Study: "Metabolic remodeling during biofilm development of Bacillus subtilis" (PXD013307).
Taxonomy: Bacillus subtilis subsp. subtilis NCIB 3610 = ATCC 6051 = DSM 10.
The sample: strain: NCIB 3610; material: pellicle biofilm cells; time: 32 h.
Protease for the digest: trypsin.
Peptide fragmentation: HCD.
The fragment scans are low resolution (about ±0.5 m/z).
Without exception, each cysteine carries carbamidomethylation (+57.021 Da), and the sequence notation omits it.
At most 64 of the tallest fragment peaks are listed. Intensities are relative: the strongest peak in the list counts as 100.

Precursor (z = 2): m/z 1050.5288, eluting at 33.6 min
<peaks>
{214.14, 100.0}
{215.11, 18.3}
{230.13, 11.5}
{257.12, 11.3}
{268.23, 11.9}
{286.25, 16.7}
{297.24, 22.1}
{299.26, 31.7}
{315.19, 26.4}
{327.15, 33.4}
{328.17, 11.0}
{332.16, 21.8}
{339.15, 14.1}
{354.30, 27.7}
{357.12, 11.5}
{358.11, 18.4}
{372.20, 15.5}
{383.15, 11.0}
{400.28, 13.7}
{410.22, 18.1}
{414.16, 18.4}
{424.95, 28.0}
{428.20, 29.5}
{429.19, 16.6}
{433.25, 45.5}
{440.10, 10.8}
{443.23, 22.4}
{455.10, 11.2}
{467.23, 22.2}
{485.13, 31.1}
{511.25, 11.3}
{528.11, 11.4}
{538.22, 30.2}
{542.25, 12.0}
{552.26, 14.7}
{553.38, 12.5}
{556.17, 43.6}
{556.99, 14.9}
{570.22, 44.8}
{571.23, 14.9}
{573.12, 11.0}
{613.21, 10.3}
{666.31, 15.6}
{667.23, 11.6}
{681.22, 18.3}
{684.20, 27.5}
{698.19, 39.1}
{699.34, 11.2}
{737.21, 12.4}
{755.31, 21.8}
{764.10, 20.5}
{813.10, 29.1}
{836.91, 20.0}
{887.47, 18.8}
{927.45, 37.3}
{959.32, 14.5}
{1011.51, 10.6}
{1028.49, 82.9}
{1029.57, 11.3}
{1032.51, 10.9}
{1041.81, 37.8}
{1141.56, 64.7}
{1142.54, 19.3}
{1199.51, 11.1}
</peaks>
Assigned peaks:
332.16  y(3) +NAK
433.25  y(4) +T
570.22  y(5) +H
698.19  y(6) +Q
813.10  y(7) +D
927.45  y(8) +N
1028.49  y(9) +T
1141.56  y(10) +L
836.91  y(16)++
887.47  y(17)++ +T
214.14  b(3) +AAA
327.15  b(4) +L
428.20  b(5) +T
485.13  b(6) +G
556.17  b(7) +A
684.20  b(8) +Q
755.31  b(9) +A
959.32  b(11) +GF
315.19  y(3)-NH3
552.26  y(5)-H2O
681.22  y(6)-NH3
410.22  b(5)-H2O
467.23  b(6)-H2O
538.22  b(7)-H2O
666.31  b(8)-H2O
737.21  b(9)-H2O
400.28  a(5)
1041.81  p-H2O++
556.99  b(7) 13C
571.23  y(5) 13C
699.34  y(6) 13C
1029.57  y(9) 13C
1142.54  y(10) 13C
Peptide call: AAALTGAQAGFLTNDQHTNAK
Match confidence: 99%
Other possibilities: n/a
PTMs: none; Formula: C89H142N28O31; Calculated mass: 2099.0396 Da; Precursor error: +1.7 ppm; Intensity explained: 68%; Backbone bonds with an ion: 15 of 20; From protein: Aspartokinase 1 (dapG, Q04795); Protein's organism: Bacillus subtilis; Measured neutral mass: 2099.043 Da; Residues whose order the peaks leave open: G10-F11, N19-K21